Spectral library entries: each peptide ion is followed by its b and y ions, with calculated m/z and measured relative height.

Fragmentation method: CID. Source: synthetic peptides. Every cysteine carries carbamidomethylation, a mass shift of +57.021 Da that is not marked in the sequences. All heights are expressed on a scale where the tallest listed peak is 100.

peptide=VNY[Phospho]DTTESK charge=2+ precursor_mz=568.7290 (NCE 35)
-----
214.1186/21.00 b2
232.6212/1.00 y4^2+
234.1448/20.00 y2
340.6585/15.00 y6^2+
363.1874/5.00 y3
457.1483/25.00 b3
462.1733/6.00 y7^2+
464.2351/22.00 y4
519.1948/100.00 y8^2+
673.2229/7.00 b5
680.3098/29.00 y6
774.2706/3.00 b6
903.3132/16.00 b7
923.3394/99.02 y7
990.3452/8.00 b8
1037.3823/28.00 y8
-----

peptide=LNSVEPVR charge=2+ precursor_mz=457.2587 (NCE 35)
-----
175.1190/4.00 y1
228.1343/43.99 b2
315.1663/14.00 b3
343.6952/2.00 y6^2+
371.2401/31.01 y3
400.7167/5.00 y7^2+
414.2347/9.00 b4
500.2827/70.02 y4
543.2773/8.00 b5
599.3511/28.00 y5
686.3832/100.00 y6
739.3985/3.00 b7
800.4261/6.00 y7
-----

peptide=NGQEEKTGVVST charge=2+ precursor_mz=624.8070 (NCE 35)
-----
207.0975/12.77 y2
300.1302/10.64 b3
306.1660/10.64 y3
346.2029/8.51 y7^2+
394.1827/2.13 b7^2+
429.1729/10.64 b4
462.2558/2.13 y5
472.2276/17.02 b9^2+
521.7618/57.47 b10^2+
539.2748/8.51 y10^2+
558.2155/19.15 b5
563.3035/10.64 y6
565.2778/100.00 b11^2+
567.7855/8.51 y11^2+
686.3104/10.64 b6
691.3985/14.89 y7
787.3581/6.38 b7
820.4411/17.02 y8
844.3795/4.25 b8
943.4479/70.21 b9
949.4836/19.15 y9
1042.5164/74.46 b10
-----

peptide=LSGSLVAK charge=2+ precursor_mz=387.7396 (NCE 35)
-----
147.1128/4.00 y1
201.1234/34.01 b2
218.1499/3.00 y2
287.6816/1.00 y6^2+
317.2183/2.00 y3
331.1976/2.00 y7^2+
345.1768/2.00 b4
430.3024/2.00 y4
517.3344/3.00 y5
557.3293/1.00 b6
574.3559/100.00 y6
628.3665/3.00 b7
661.3879/43.99 y7
-----

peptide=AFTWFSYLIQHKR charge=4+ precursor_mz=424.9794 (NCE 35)
-----
147.4291/2.78 y3^3+
175.1190/6.95 y1
219.1128/13.89 b2
220.6400/2.78 y3^2+
265.5047/4.17 y6^3+
284.6693/2.78 y4^2+
320.1605/18.05 b3
341.2114/20.84 y5^2+
348.8698/23.61 y8^3+
397.7534/100.00 y6^2+
459.9191/5.55 y10^3+
479.2851/100.00 y7^2+
493.6016/91.65 y11^3+
506.2398/11.11 b4
522.8011/94.43 y8^2+
542.6245/12.50 y12^3+
596.3353/22.22 y9^2+
653.3082/6.95 b5
740.3402/4.17 b6
-----

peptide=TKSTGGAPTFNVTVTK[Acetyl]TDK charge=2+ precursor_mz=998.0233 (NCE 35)
-----
363.1874/3.00 y3
531.7643/1.00 b11^2+
533.2930/3.00 y4
603.3097/22.00 b7
634.3406/18.01 y5
696.8721/5.00 y12^2+
700.3624/1.00 b8
731.8804/1.00 b15^2+
733.4091/6.00 y6
789.4121/3.00 y15^2+
801.4101/3.00 b9
834.4567/18.01 y7
867.4570/1.00 b17^2+
883.4520/5.00 y17^2+
924.9705/6.00 b18^2+
933.5251/15.00 y8
947.4995/3.00 y18^2+
948.4785/8.00 b10
1047.5681/10.00 y9
1062.5215/5.00 b11
1161.5898/9.00 b12
1194.6365/5.00 y10
1262.6376/4.00 b13
1295.6842/4.00 y11
1361.7059/14.00 b14
1392.7369/100.00 y12
1462.7537/3.00 b15
1463.7740/7.00 y13
1520.7955/5.00 y14
1577.8170/8.00 y15
1632.8591/4.00 b16
1678.8646/3.00 y16
1733.9069/2.00 b17
1765.8967/8.00 y17
1848.9338/2.00 b18
-----

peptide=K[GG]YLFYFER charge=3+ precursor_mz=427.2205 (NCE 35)
-----
136.0744/12.00 Y immonium
175.1190/2.00 y1
226.1186/23.00 y3^2+
260.1499/5.00 b3^2+
304.1616/23.00 y2
307.6503/64.01 y4^2+
333.6841/22.00 b4^2+
381.1845/28.00 y5^2+
406.2085/14.00 b2
415.2158/40.99 b5^2+
437.7265/4.00 y6^2+
451.2299/100.00 y3
488.7500/16.00 b6^2+
519.2925/30.00 b3
553.2713/13.00 b7^2+
614.2933/56.98 y4
666.3610/50.98 b4
761.3617/11.00 y5
829.4243/9.00 b5
-----

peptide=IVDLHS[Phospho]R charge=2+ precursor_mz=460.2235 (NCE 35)
-----
175.1190/9.00 y1
213.1598/45.00 b2
289.6685/1.00 b5^2+
296.6338/4.00 y4^2+
328.1867/35.01 b3
342.1173/13.00 y2
354.1472/52.98 y5^2+
373.1677/6.00 b6^2+
403.6815/32.01 y6^2+
441.2708/23.00 b4
479.1762/12.00 y3
578.3297/11.00 b5
592.2603/16.00 y4
707.2872/100.00 y5
745.3280/5.00 b6
806.3557/5.00 y6
-----

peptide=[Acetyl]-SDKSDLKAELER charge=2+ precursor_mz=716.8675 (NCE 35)
-----
245.0768/2.00 b2
304.1616/4.00 y2
344.6610/4.00 b6^2+
373.1718/9.00 b3
408.7085/2.00 b7^2+
417.2456/29.00 y3
429.7558/8.00 y7^2+
444.2271/2.00 b8^2+
460.2038/5.00 b4
487.2693/4.00 y8^2+
508.7484/3.00 b9^2+
530.7853/21.00 y9^2+
546.2882/22.00 y4
565.2904/1.00 b10^2+
575.2308/26.00 b5
594.8328/100.00 y10^2+
617.3253/66.02 y5
629.8117/7.00 b11^2+
652.3463/37.99 y11^2+
688.3148/20.00 b6
745.4203/42.99 y6
816.4098/12.00 b7
858.5043/54.00 y7
887.4469/10.00 b8
973.5313/35.01 y8
1016.4895/10.00 b9
1060.5634/60.01 y9
1129.5735/3.00 b10
1188.6583/2.00 y10
1258.6161/11.00 b11
-----

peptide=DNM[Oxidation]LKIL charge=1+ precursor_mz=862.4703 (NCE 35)
-----
373.2809/5.00 y3
377.1125/37.01 b3
486.3650/3.00 y4
490.1966/28.00 b4
618.2916/16.00 b5
633.4004/2.00 y5
731.3756/100.00 b6
747.4433/23.00 y6
-----

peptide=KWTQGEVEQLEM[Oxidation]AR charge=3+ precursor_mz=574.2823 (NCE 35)
-----
175.1190/5.00 y1
246.1561/10.00 y2
261.6207/1.00 y4^2+
272.6476/1.00 b4^2+
315.1815/3.00 b2
318.1627/10.00 y5^2+
365.6796/5.00 b6^2+
382.1920/14.00 y6^2+
393.1915/20.00 y3
415.2138/10.00 b7^2+
416.2292/8.00 b3
446.7133/10.00 y7^2+
479.7351/23.00 b8^2+
496.2475/11.00 y8^2+
522.2341/100.00 y4
543.7643/31.01 b9^2+
544.2878/37.01 b4
560.7688/6.00 y9^2+
589.2795/8.00 y10^2+
600.3064/60.01 b10^2+
601.3093/16.00 b5
635.3181/46.00 y5
653.3088/4.00 y11^2+
664.8277/12.00 b11^2+
703.8326/5.00 y12^2+
730.3519/25.00 b6
738.3454/18.99 b12^2+
763.3767/28.00 y6
773.8640/24.00 b13^2+
796.8723/7.00 y13^2+
829.4203/24.00 b7
892.4193/9.00 y7
958.4629/16.00 b8
991.4877/2.00 y8
1086.5215/7.00 b9
1199.6055/1.00 b10
-----